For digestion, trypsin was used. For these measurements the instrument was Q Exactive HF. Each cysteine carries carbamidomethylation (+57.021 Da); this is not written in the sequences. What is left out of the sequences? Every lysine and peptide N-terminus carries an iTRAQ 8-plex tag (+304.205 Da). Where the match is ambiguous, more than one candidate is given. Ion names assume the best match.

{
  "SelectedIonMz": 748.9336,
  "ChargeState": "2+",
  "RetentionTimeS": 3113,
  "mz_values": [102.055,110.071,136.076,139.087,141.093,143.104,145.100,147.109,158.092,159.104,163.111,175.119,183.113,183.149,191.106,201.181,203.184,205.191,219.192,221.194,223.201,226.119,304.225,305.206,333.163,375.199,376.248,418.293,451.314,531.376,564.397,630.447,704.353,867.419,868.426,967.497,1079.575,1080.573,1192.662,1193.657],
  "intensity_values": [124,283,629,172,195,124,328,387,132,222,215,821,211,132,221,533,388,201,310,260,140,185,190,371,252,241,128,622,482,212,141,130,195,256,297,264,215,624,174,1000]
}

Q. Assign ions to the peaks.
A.
175.119	y1 +R
375.199	y3 +AE
704.353	y6 +SLE
867.419	y7 +Y
1079.575	y9 +LV
418.293	b1 +I
531.376	b2 +L
630.447	b3 +V
158.092	y1-NH3
102.055	immonium E
136.076	immonium Y

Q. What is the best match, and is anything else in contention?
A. ILVYSLEAER
Assignment confidence: 99%